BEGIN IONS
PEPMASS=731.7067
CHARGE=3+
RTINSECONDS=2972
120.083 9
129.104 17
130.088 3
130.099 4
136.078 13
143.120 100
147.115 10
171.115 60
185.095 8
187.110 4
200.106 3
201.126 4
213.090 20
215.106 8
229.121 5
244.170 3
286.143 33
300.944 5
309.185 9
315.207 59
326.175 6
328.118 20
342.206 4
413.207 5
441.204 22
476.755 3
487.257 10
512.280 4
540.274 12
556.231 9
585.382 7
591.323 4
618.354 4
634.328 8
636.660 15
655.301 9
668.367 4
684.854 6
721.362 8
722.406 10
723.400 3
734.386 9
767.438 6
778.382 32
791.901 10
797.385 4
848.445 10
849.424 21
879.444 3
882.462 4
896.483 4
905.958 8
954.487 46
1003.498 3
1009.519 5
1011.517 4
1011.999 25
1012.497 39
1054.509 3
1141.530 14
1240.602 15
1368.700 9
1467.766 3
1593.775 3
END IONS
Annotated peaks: y1 +K at 147.115 | y3 +PA at 315.207 | y5 +GD at 487.257 | y6 +F at 634.328 | y7 +S at 721.362 | y8 +G at 778.382 | y9 +A at 849.424 | y11 +EY at 1141.530 | y12 +V at 1240.602 | y13 +K at 1368.700 | y13^2 at 684.854 | y14 +V at 1467.766 | y14^2 at 734.386 | y15^2 +D at 791.901 | y16^2 +I at 848.445 | y17^2 +D at 905.958 | y18^2 +P at 954.487 | y18^3 at 636.660 | y19^2 +D at 1011.999 | b2 +AV at 171.115 | b3 +D at 286.143 | y1-H2O at 129.104 | y1-NH3 at 130.088 | y2-NH3 at 201.126 | y4-NH3 at 413.207 | a2 at 143.120 | int DP-CO at 185.095 | int VD-CO at 187.110 | int DP at 213.090 | int VD at 215.106 | int DI at 229.121 | int PDI at 326.175 | int DPD at 328.118 | int DPDI at 441.204 | int PDIDV at 540.274 | int PDIDVK at 668.367 | imm(F) at 120.083 | imm(Y) at 136.078 | y19^2 M+1 at 1012.497
Top hit: AVDPDIDVKVEYAGSFGDPAK, 0.99
Mods: none | Elemental formula: C98H149N23O34 | Precursor mass error: +15.7 ppm | Cleavages seen: 16 of 20 | Source protein: BMP family protein (RAK27_06530, A0AAW9JUP6) | Position in protein: 194-214 | Neutral mass: 2192.098 Da | Stretches of unproven order: A1-V2, E11-Y12, G17-D18, P19-A20

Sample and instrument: The peptides result from digestion with trypsin. How were the spectra acquired? On Q Exactive HF-X, using HCD.